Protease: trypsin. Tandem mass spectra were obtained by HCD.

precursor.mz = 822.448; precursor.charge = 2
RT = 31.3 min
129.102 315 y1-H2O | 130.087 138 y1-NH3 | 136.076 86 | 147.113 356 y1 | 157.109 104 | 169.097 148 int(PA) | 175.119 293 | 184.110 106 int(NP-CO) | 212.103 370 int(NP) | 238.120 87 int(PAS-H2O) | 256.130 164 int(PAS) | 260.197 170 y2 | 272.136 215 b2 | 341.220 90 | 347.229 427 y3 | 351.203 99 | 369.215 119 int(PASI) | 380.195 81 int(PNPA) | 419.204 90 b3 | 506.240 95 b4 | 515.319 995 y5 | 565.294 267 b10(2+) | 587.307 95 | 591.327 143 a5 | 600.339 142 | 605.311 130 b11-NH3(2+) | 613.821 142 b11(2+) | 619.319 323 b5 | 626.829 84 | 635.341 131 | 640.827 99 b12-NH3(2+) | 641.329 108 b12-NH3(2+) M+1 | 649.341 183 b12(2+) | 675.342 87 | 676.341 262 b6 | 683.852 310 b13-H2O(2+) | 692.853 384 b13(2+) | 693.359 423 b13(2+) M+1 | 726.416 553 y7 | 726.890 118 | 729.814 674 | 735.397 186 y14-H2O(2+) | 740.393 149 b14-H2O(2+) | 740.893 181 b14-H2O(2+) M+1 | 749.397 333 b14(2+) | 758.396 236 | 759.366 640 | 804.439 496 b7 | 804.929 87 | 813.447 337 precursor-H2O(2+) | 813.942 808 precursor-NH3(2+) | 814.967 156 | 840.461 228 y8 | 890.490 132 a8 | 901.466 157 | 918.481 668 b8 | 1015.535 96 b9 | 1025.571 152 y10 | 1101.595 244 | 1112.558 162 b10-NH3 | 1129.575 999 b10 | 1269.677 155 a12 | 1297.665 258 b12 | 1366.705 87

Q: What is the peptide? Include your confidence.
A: RDFSIGKNPNPASIK
Posterior probability: 99%

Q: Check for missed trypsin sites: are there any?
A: It contains 2, located after R1 and K7.

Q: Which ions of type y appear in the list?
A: y1, y2, y3, y5, y7, y8 and y10.